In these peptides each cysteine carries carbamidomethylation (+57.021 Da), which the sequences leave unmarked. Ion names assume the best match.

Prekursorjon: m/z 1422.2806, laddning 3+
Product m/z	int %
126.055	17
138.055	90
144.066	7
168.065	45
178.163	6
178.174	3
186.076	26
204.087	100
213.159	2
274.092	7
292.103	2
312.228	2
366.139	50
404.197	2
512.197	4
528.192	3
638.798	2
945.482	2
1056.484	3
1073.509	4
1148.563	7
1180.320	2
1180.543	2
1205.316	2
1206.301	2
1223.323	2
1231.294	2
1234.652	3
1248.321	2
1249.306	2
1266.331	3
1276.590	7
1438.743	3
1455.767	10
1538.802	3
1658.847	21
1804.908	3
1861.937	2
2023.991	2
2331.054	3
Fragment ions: 1073.51 is y10 | 213.16 is b2 +VL | 312.23 is b3 +V | 1056.48 is y10-NH3 | 138.06 is HexNAc fragment oxonium | 144.07 is HexNAc fragment oxonium | 168.07 is HexNAc-2H2O oxonium | 186.08 is HexNAc-H2O oxonium | 204.09 is HexNAc oxonium | 366.14 is HexHexNAc oxonium | 512.20 is HexHexNAcFuc oxonium | 528.19 is Hex2HexNAc oxonium | 1455.77 is Y0 | 1658.85 is Y1 | 1804.91 is Y1+Fuc | 1861.94 is Y2 | 2023.99 is Y3
Top candidate: VLVAPPSEEANTTK carrying about 2807 Da of N-glycan of unsettled composition, taking the precursor as the M+2 isotope peak (confidence 0.90)
Observed mass: 4263.820 Da

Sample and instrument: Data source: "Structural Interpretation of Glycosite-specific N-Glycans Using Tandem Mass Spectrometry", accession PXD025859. Sample details: organism: Mus musculus; material: brain; treatment: untreated; extract: C18 desalting, MAX then HILIC glycopeptide enrichment. Digestion enzyme: trypsin. Fragment spectra were generated by HCD and measured on Orbitrap Fusion Lumos.